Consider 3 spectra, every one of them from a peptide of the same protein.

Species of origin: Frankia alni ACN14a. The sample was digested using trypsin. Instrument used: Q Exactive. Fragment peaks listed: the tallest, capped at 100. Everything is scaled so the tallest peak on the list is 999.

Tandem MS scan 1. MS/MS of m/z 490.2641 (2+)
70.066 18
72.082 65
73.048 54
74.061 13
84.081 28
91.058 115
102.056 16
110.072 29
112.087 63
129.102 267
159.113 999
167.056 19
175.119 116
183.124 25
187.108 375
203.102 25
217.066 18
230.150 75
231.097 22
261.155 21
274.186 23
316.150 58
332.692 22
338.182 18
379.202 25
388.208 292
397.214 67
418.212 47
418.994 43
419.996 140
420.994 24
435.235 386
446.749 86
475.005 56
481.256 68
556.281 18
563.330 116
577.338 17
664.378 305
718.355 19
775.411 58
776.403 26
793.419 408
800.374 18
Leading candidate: SVETKPYR
Estimated probability: 0.99
Annotation: immonium P at 70.066; immonium V at 72.082; immonium T at 74.061; immonium K-NH3 at 84.081; immonium E at 102.056; immonium R-NH3 at 112.087; a2 at 159.113; y1 at 175.119; b2 at 187.108; ET-CO internal at 203.102; TK internal at 230.150; ET internal at 231.097; b3 at 316.150; y5^2 at 332.692; y2 at 338.182; y6-H2O^2 at 388.208; y6^2 at 397.214; y3-NH3 at 418.212; y3 at 435.235; y7^2 at 446.749; parent-H2O^2 at 481.256; y4 at 563.330; y5 at 664.378; y6-H2O at 775.411; y6 at 793.419

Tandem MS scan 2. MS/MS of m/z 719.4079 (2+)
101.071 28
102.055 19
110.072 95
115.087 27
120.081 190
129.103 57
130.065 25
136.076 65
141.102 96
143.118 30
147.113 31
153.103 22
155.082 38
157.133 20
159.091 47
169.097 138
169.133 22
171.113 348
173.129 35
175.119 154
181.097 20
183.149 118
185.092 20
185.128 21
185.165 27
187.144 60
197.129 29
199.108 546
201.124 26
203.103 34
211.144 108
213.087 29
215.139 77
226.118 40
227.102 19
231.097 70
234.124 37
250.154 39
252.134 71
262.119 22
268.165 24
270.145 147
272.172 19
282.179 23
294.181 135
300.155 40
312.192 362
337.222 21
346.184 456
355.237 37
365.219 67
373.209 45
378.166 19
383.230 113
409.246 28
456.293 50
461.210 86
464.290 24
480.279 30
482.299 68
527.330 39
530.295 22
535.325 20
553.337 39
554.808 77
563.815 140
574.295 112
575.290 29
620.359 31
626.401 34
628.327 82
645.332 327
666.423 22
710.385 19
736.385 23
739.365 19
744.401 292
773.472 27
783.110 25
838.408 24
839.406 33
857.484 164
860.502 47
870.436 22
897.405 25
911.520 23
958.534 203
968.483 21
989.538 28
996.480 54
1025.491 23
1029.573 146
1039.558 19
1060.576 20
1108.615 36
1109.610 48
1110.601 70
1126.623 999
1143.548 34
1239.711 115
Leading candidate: TPLPATLVALDGNR
Estimated probability: 0.99
Annotation: PA-CO internal at 141.102; AL-CO internal at 157.133; PA internal at 169.097; a2 at 171.113; y1 at 175.119; b2-H2O at 181.097; PL-CO internal at 183.149; AL internal at 185.128; TL-CO internal at 187.144; TL-H2O internal at 197.129; b2 at 199.108; PL internal at 211.144; TL internal at 215.139; PAT-H2O internal at 252.134; PAT internal at 270.145; LPA internal at 282.179; b3-H2O at 294.181; ALD internal at 300.155; b3 at 312.192; y3 at 346.184; LPAT internal at 383.230; b4 at 409.246; y4 at 461.210; b5 at 480.279; PATLV internal at 482.299; PATLVA internal at 553.337; y11-H2O^2 at 554.808; y11^2 at 563.815; y5 at 574.295; y12^2 at 620.359; y6 at 645.332; y7 at 744.401; y8 at 857.484; y9 at 958.534; y10 at 1029.573; y11-H2O at 1108.615; y11-H2O iso1 at 1109.610; y11 at 1126.623; y12 at 1239.711
Probably mixed in: TEFAESFVAPAIR, charge 2, m/z 719.37; its peaks: b2 at 231.097; b3 at 378.166; y4 at 456.293; y5 at 527.330; y6 at 626.401; y7 at 773.472; y8 at 860.502; y9 at 989.538; y10 at 1060.576

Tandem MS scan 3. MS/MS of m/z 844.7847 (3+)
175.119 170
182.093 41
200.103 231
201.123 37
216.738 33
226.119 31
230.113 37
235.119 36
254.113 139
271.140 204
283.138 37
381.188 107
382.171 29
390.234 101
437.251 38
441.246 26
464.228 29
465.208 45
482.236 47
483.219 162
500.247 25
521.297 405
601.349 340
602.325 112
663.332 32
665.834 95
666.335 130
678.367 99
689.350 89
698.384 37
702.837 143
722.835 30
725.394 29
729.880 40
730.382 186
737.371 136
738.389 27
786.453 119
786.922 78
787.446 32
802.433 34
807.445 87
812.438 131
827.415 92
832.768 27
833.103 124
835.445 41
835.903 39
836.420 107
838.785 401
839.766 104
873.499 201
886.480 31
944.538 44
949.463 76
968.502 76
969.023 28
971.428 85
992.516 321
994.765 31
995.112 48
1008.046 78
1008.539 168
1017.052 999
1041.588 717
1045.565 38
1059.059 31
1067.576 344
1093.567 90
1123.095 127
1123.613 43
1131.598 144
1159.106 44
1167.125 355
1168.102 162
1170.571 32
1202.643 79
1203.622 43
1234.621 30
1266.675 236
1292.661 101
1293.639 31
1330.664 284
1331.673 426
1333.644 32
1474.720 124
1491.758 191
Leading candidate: QAAQTPPLRELGNDPASGKPMVVR
Estimated probability: 0.99
Annotation: y1 at 175.119; b2-H2O at 182.093; b2 at 200.103; QT internal at 230.113; b3-NH3 at 254.113; b3 at 271.140; b4-H2O at 381.188; b4-NH3 at 382.171; y8^2 at 437.251; PASGK internal at 441.246; b5-H2O at 482.236; b5-NH3 at 483.219; b5 at 500.247; y10^2 at 521.297; y5 at 601.349; b14-H2O^2 at 737.371; parent-H2O^3 at 838.785; y8 at 873.499; y9 at 944.538; y19-H2O^2 at 1008.046; y19-NH3^2 at 1008.539; y19^2 at 1017.052; y10 at 1041.588; y20-NH3^2 at 1059.059; y20^2 at 1067.576; y21-NH3^2 at 1123.095; y21^2 at 1131.598; y22^2 at 1167.125; y23^2 at 1202.643; parent^2 at 1266.675; b14-NH3 at 1474.720; b14 at 1491.758

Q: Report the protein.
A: DNA topoisomerase 1 (topA, Q0RBI4).

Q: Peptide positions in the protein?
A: TPLPATLVALDGNR (280-293), SVETKPYR (335-342), QAAQTPPLRELGNDPASGKPMVVR (853-876).

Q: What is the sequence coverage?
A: Sequence coverage: 46/1036 residues, 4%.